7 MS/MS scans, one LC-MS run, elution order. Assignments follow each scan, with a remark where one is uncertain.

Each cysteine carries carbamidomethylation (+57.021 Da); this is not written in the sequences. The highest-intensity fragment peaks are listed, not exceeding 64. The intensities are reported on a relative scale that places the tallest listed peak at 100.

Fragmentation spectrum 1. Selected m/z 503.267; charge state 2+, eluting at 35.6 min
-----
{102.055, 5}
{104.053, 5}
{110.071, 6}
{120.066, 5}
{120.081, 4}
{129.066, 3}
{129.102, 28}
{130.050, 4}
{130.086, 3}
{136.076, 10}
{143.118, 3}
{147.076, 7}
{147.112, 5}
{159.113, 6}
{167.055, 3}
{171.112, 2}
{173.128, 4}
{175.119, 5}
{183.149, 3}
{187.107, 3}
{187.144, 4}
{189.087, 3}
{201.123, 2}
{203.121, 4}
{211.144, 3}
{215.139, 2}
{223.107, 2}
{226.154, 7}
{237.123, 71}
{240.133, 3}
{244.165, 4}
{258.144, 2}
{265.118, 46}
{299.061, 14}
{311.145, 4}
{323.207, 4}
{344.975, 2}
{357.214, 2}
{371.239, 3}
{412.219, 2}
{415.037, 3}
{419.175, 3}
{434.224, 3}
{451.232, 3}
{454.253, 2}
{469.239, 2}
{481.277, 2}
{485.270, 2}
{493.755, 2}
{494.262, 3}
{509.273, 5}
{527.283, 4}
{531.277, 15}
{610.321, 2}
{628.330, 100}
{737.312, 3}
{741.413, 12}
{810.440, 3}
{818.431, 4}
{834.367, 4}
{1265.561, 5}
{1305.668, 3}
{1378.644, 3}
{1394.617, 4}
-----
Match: TYIPPKGET, strong
Chemical formula: C46H72N10O15
Theoretical neutral mass: 1004.5179 Da
Stretches of unproven order: T1-Y2, K6-E8
Interpreted peaks:
  102.055 y1-H2O
  120.066 y1
  136.076 imm(Y)
  183.149 int(IP-CO)
  211.144 int(IP)
  226.154 int(PK)
  237.123 a2
  265.118 b2
  323.207 int(PPK)
  412.219 int(PKGE)
  434.224 y4
  494.262 precursor-H2O^2+
  509.273 int(PPKGE)
  531.277 y5
  610.321 y6-H2O
  628.330 y6
  741.413 y7

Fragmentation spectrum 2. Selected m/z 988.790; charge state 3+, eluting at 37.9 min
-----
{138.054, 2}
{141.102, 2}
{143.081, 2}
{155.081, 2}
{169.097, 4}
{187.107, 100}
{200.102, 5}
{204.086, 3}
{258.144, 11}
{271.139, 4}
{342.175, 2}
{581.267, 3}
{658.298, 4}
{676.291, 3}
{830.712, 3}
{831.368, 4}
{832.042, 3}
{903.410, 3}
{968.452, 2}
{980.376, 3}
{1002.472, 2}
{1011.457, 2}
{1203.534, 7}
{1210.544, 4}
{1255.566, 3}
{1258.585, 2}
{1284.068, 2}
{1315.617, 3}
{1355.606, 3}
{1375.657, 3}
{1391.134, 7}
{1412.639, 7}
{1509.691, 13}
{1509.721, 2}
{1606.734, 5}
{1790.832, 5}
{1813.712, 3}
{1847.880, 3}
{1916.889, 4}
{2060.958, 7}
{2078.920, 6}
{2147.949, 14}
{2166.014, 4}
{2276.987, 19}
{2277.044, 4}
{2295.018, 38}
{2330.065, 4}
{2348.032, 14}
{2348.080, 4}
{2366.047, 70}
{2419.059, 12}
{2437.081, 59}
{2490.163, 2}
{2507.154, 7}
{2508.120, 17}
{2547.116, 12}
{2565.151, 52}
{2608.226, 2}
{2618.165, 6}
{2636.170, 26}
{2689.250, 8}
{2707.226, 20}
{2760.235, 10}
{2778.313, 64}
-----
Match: no peptide assigned

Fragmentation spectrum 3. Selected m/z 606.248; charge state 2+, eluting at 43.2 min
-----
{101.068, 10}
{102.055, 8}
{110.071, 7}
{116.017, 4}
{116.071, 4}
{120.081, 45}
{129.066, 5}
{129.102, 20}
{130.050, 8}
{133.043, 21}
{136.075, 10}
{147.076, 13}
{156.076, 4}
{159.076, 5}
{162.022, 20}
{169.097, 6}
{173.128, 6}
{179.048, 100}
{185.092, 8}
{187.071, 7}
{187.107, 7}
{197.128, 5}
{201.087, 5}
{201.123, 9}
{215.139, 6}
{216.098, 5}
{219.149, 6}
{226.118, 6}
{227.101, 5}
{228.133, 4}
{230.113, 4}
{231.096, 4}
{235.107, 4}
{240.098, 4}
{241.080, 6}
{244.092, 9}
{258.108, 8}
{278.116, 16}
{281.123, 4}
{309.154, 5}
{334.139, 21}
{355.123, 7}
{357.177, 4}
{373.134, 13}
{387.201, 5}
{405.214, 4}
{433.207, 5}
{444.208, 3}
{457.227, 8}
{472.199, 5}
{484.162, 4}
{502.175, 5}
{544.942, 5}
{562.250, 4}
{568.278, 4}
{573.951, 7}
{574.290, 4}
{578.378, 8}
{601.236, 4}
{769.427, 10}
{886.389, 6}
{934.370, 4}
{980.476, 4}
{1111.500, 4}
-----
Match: ADFVEDQEVC, strong
Chemical formula: C50H74N12O21S
Theoretical neutral mass: 1210.4812 Da
Stretches of unproven order: A1-D2, D6-E8
Interpreted peaks:
  102.055 imm(E)
  120.081 imm(F)
  133.043 imm(C(cam))
  159.076 a2
  179.048 y1
  187.071 b2
  278.116 y2
  334.139 b3
  355.123 int(EDQ-H2O)
  357.177 int(QEV)
  373.134 int(EDQ)
  405.214 a4
  433.207 b4
  472.199 int(VEDQ)
  502.175 int(EDQE)
  562.250 b5
  934.370 b8

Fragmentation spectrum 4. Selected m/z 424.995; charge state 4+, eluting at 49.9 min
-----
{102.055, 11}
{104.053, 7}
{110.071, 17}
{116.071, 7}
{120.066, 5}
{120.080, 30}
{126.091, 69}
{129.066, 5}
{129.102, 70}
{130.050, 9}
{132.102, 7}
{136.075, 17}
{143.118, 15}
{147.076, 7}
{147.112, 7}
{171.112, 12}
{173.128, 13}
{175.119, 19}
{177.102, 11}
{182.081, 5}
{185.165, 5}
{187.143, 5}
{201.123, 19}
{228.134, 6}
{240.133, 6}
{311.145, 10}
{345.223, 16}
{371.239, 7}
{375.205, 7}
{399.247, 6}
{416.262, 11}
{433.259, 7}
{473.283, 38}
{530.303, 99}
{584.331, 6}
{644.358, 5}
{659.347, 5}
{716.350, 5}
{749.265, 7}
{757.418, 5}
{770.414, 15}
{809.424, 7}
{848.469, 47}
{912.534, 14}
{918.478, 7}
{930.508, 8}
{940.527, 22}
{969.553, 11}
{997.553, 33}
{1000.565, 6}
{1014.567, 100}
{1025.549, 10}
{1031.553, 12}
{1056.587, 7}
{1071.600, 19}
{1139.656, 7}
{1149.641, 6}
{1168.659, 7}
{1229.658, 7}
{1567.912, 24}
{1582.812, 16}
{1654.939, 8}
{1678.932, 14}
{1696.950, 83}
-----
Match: no confident match

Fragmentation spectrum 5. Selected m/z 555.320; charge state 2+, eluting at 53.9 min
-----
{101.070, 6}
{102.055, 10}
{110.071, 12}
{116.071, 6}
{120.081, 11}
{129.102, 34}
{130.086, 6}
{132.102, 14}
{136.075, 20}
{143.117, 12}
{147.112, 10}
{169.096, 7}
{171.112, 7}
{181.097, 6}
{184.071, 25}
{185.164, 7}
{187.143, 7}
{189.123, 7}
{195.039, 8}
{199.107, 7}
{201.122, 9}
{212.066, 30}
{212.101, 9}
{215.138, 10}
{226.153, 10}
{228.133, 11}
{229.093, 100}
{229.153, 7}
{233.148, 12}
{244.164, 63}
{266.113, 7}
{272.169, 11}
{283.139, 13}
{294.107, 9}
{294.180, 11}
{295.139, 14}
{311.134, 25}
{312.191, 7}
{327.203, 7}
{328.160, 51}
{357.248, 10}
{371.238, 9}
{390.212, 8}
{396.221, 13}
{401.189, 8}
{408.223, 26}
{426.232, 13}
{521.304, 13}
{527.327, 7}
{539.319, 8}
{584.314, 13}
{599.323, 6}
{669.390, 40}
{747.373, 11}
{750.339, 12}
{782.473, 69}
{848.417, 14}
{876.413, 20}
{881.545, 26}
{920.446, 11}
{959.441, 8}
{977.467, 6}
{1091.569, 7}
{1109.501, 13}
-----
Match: NNVINPTLPK, very strong
Chemical formula: C49H84N14O15
Theoretical neutral mass: 1108.6241 Da
Stretches of unproven order: N5-T7
Interpreted peaks:
  129.102 y1-H2O
  130.086 y1-NH3
  147.112 y1
  171.112 int(PT-CO)
  181.097 int(PT-H2O)
  187.143 int(TL-CO)
  199.107 int(PT)
  212.066 b2-NH3
  212.101 int(NP)
  215.138 int(TL)
  226.153 y2-H2O
  228.133 int(IN)
  229.093 b2
  244.164 y2
  294.180 int(PTL-H2O)
  311.134 b3-NH3
  312.191 int(PTL)
  327.203 int(NVI)
  328.160 b3
  357.248 y3
  426.232 int(INPT)
  669.390 y6
  782.473 y7
  881.545 y8

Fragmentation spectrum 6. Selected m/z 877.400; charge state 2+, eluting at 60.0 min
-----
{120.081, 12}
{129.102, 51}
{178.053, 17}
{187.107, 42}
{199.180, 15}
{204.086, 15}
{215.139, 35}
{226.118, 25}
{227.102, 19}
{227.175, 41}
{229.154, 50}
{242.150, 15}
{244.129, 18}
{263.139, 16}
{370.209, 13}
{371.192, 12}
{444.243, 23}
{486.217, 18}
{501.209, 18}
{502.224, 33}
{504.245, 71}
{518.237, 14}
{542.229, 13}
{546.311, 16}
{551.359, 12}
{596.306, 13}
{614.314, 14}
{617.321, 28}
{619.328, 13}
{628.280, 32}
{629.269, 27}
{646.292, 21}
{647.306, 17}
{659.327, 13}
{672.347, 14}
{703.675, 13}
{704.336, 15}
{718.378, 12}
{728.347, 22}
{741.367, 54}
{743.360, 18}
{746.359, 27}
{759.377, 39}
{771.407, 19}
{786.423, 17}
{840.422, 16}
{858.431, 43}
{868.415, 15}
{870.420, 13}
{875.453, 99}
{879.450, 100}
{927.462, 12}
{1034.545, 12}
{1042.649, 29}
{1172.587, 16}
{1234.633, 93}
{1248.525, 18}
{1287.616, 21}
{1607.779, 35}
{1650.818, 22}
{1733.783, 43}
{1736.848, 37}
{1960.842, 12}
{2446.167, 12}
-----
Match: not identified

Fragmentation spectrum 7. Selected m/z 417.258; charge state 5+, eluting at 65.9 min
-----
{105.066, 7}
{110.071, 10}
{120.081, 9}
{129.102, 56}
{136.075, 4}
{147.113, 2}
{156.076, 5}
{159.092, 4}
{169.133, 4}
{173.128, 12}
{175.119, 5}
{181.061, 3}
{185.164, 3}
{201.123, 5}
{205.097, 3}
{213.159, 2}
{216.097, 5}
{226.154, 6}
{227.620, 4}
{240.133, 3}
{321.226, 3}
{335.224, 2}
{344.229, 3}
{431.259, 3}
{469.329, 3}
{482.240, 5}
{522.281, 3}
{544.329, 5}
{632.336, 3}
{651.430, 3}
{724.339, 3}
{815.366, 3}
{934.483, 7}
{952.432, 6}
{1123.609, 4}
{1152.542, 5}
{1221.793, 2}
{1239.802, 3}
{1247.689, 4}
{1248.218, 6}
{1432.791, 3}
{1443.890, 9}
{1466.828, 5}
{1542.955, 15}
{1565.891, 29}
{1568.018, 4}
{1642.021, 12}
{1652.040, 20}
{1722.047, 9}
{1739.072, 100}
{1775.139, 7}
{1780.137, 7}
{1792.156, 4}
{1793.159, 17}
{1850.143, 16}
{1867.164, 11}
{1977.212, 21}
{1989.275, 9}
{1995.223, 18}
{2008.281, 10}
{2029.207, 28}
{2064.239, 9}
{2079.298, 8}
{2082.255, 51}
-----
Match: SQKPVVVKRKRTRPTKSS, strong
Chemical formula: C89H164N32O25
Theoretical neutral mass: 2081.2545 Da
Stretches of unproven order: V7-S17
Interpreted peaks:
  216.097 b2
  1443.890 y12
  1542.955 y13
  1642.021 y14
  1722.047 y15-NH3
  1739.072 y15
  1850.143 y16-NH3
  1867.164 y16
  1977.212 b17
  1995.223 y17
  2082.255 precursor

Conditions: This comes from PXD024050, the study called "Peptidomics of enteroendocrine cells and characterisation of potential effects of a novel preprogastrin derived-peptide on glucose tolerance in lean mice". Source organism: Mus musculus. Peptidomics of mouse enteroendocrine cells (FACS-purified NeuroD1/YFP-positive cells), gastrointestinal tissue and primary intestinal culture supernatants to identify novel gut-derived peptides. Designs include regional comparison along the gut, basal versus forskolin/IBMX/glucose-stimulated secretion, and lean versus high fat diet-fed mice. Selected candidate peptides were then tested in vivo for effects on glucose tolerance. The analysis was done without digesting the sample with a protease. Spectrometer: Q Exactive.